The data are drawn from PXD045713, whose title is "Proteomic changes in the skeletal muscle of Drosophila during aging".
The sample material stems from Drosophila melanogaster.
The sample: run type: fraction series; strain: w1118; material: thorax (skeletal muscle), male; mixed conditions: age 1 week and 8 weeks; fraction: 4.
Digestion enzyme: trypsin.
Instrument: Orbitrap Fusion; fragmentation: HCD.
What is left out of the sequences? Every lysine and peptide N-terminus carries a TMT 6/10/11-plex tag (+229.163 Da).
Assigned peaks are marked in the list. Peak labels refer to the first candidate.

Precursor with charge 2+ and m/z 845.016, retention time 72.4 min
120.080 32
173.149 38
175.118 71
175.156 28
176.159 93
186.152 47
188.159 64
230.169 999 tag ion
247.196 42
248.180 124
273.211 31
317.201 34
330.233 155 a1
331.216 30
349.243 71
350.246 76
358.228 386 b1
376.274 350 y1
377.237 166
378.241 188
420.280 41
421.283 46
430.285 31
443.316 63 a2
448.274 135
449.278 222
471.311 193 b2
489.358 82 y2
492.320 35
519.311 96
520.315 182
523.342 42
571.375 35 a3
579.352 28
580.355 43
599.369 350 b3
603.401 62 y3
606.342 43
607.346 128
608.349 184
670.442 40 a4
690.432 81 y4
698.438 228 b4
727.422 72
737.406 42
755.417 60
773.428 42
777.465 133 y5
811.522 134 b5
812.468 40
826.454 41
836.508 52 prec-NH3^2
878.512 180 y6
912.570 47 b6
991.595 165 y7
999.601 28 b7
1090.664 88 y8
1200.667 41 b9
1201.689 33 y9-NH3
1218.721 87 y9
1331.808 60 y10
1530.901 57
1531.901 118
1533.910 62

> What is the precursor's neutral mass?
Subtract 1.00728 from the m/z and multiply the result by 2: 1688.017 Da.

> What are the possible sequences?
* QIQVLTSSNLK (0.99)